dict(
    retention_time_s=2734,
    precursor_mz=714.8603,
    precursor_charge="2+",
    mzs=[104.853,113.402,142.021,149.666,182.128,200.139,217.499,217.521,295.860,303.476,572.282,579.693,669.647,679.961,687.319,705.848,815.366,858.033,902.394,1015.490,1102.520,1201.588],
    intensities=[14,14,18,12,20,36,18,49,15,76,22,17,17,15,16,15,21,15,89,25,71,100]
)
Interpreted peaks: y4 at 572.282; y5 at 687.319; y6 at 815.366; y7 at 902.394; y8 at 1015.490; y9 at 1102.520; y10 at 1201.588; a2 at 200.139; precursor-H2O^2 at 705.848
Potential peptides:
- QVVSISQDSFYR, probability 99%
Mods: none
Calculated mass: 1427.7045 Da
Error: +1.1 ppm
Backbone bonds with an ion: 7 of 11
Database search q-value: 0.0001
Source protein: Uridine-cytidine kinase (Uck, Q9VC99)
Residues: 62-73
Residues the ladder does not order: Q1-V2, S9-R12

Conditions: In terms of species, the sample is from Drosophila melanogaster. Recorded for this sample: material: cultured cells; medium: Schneider's Drosophila medium; time: 48 h. Protease: trypsin. Fragmentation by HCD; spectra measured on Q Exactive HF.